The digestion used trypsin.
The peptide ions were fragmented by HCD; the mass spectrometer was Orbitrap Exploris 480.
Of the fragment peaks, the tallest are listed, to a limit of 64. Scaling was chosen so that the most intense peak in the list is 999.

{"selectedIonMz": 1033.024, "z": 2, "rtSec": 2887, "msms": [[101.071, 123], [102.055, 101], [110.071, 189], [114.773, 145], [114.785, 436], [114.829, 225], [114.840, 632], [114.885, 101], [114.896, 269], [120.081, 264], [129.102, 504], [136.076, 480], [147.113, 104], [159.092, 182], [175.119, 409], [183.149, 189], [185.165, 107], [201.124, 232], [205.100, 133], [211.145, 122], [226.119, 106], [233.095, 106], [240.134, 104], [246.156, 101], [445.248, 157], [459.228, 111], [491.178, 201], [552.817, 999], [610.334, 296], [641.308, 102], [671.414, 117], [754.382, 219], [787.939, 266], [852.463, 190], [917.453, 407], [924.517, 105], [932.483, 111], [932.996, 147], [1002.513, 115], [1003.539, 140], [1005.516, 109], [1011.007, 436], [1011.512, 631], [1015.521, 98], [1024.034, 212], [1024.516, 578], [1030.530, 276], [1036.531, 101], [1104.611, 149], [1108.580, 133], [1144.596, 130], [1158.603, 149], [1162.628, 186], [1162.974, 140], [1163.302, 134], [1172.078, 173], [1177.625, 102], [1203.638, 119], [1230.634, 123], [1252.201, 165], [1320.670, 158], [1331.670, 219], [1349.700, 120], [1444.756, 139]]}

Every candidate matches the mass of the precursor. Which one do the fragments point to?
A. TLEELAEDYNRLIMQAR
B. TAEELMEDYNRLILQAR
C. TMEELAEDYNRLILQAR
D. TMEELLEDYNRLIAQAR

The answer is D, TMEELLEDYNRLIAQAR. A count of matched b and y ions gives 2 for A, 2 for B, 6 for C and 11 for D.

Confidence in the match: 99%
Interpreted peaks:
  552.817 y9++
  1024.516 parent-NH3++
  136.076 immonium Y
  175.119 y1+
  610.334 y10++
  787.939 y13++
  1331.670 y11-NH3+
  1024.034 parent-H2O++
  491.178 b4+
  852.463 y14++
  445.248 y4+
  1104.611 y9+
  1444.756 y12-NH3+
  205.100 a2+
  101.071 immonium Q
  671.414 y6+
  233.095 b2+
  102.055 immonium E
  246.156 y2+